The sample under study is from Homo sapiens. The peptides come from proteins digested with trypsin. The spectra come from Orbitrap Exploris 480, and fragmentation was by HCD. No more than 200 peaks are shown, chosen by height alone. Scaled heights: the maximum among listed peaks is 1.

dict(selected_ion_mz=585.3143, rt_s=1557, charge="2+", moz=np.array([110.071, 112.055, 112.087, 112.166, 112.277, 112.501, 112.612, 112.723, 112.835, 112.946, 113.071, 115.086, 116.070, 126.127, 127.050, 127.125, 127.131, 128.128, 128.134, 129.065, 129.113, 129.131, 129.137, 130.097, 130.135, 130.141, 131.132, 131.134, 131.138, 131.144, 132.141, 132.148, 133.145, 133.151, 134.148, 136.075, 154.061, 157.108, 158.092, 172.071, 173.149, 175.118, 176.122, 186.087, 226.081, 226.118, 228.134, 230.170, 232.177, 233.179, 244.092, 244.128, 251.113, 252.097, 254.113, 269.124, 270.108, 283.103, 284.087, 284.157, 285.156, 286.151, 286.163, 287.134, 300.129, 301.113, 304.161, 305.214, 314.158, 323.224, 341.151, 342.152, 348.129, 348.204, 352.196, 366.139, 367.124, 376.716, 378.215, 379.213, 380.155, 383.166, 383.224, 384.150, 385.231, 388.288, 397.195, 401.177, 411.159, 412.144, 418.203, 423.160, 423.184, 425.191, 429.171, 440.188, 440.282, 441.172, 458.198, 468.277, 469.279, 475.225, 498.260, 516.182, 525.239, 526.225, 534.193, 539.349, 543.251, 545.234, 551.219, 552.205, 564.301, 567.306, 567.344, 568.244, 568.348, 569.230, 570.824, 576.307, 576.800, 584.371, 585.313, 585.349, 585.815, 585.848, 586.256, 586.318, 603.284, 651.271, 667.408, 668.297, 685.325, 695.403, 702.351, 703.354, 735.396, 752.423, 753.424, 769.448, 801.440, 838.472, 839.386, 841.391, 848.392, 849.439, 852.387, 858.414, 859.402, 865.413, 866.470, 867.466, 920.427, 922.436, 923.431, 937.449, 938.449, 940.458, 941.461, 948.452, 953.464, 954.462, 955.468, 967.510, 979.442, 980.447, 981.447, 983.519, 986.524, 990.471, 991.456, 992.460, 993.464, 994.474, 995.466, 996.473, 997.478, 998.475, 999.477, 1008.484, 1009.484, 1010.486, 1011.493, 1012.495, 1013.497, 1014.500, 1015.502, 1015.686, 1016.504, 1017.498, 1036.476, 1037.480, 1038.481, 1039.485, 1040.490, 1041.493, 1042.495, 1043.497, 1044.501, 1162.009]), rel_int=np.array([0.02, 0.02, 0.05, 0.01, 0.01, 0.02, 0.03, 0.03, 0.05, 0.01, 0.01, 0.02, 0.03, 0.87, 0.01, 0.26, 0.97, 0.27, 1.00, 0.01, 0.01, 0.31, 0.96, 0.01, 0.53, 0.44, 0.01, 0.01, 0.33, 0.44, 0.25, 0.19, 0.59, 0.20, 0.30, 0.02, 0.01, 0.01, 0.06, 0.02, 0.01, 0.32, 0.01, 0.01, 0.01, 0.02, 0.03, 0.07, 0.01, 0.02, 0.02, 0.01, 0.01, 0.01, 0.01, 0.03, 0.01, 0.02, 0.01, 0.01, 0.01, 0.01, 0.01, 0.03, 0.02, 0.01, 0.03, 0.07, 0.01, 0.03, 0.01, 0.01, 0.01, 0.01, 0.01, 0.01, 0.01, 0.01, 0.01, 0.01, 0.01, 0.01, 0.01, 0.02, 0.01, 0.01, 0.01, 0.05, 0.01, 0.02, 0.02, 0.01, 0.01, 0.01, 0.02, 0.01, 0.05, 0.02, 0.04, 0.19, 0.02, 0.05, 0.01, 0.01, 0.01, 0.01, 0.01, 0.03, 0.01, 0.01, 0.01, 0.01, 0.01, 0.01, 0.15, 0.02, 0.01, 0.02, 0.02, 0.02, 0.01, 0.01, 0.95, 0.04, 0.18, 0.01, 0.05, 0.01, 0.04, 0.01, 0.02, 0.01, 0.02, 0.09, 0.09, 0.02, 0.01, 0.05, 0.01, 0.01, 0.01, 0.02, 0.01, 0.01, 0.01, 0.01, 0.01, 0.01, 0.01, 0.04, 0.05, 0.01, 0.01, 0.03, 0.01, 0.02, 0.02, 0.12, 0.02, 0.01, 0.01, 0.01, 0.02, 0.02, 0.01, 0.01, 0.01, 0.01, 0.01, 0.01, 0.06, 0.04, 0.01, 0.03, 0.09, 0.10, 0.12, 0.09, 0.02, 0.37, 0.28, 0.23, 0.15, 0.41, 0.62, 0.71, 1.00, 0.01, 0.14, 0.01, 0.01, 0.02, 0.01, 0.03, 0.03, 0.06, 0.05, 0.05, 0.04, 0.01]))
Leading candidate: [+304.2071]-YVQGNER
Estimated confidence: 99%
Intensity explained: 63%; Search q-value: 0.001; Measured neutral mass: 1168.614 Da; Residues whose order the peaks leave open: none
Matched peaks:
- tag reporter, 128.134
- tag reporter, 127.131
- tag reporter, 129.137
- precursor++, 585.313
- tag reporter, 126.127
- tag reporter, 133.145
- tag reporter, 130.135
- tag reporter, 130.141
- tag reporter, 131.144
- tag reporter, 131.138
- y1, 175.118
- tag reporter, 129.131
- tag reporter, 134.148
- tag reporter, 128.128
- tag reporter, 127.125
- tag reporter, 132.141
- tag reporter, 133.151
- b1, 468.277
- tag reporter, 132.148
- precursor++ M+1, 585.815
- b2, 567.344
- y6, 702.351
- b3, 695.403
- cleaved tag, 305.214
- y1-NH3, 158.092
- b4, 752.423
- b5, 866.470
- imm. R-NH3, 112.087
- y3-NH3, 401.177
- a1, 440.282
- y4, 475.225
- y5, 603.284
- y4-NH3, 458.198
- y2, 304.161
- a2, 539.349
- y2-NH3, 287.134
- imm. Y, 136.075
- internal QGNE, 429.171
- y6-NH3, 685.325
- a5, 838.472
- internal QGN, 300.129
- b1 M+1, 469.279
- internal GNE-H2O, 283.103
- a3, 667.408
- y3, 418.203
- y6 M+1, 703.354
- precursor-H2O++, 576.307
- y1-H2O, 157.108
- precursor-NH3++, 576.800
- internal GNE, 301.113
- b5-NH3, 849.439
- precursor++ M+2, 586.318
- y1 M+1, 176.122
- tag reporter, 131.134
- internal VQG, 285.156
- b4 M+1, 753.424
- b2 M+1, 568.348
- b4-NH3, 735.396
- imm. R, 129.113
- b5 M+1, 867.466
- y2-H2O, 286.151
- tag reporter, 131.132